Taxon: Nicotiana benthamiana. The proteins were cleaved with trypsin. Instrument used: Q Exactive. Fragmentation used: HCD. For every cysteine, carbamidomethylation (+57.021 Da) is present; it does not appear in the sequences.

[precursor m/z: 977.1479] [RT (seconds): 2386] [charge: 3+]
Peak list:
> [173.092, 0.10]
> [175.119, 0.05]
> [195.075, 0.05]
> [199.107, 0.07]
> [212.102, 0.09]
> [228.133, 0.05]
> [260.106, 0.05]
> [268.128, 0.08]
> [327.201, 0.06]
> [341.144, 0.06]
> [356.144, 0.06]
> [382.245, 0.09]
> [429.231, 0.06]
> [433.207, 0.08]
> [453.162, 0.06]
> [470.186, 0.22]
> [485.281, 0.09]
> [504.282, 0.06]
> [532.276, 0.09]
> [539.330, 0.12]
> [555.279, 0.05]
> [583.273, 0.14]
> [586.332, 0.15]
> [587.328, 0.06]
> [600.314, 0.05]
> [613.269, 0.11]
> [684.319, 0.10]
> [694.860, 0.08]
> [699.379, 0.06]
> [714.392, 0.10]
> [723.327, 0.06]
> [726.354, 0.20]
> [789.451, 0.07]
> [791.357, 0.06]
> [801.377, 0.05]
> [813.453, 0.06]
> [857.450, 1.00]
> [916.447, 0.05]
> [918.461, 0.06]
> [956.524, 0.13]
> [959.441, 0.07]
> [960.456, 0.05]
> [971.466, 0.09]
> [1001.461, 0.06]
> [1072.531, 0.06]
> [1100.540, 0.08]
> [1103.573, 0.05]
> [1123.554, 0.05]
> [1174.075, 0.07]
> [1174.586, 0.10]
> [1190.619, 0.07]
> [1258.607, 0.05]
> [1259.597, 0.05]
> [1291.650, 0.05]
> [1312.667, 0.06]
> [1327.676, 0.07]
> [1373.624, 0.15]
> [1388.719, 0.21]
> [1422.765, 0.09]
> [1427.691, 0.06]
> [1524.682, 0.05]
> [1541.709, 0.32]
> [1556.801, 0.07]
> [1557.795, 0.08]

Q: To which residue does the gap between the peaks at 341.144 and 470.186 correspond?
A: The gap is 129.042, which matches glutamate (E), residue mass 129.043.

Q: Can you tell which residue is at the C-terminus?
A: L/I = leucine or isoleucine.

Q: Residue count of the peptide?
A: It contains 27 residues.

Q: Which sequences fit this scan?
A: NPEEITGPYKEDPAPTSFVPGASYHLL
Confidence: secure
Could also be: none

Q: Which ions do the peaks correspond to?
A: 382.245 y(3) | 857.450 y(8) | 429.231 y(8)^2 | 956.524 y(9) | 1103.573 y(10) | 1190.619 y(11) | 1291.650 y(12) | 1388.719 y(13) | 694.860 y(13)^2 | 1556.801 y(15) | 1123.554 y(21)^2 | 1174.075 y(22)^2 | 212.102 b(2) | 341.144 b(3) | 470.186 b(4) | 583.273 b(5) | 684.319 b(6) | 1001.461 b(9) | 1258.607 b(11) | 1373.624 b(12) | 1541.709 b(14) | 195.075 b(2)-NH3 | 453.162 b(4)-NH3 | 723.327 b(7)-H2O | 1524.682 b(14)-NH3 | 555.279 a(5) | 971.466 prec-NH3^3 | 199.107 int PT | 356.144 int PEE | 433.207 int PTSF | 532.276 int PTSFV | 613.269 int PGASYH | 1174.586 y(22)^2+i | 1557.795 y(15)+i

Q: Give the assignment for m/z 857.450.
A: For m/z 857.450, the assignment is y(8): the last 8 residues (PGASYHLL), charge 1+.

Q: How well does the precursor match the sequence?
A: The calculated m/z equals 977.1467; accordingly, the error equals +1.3 ppm.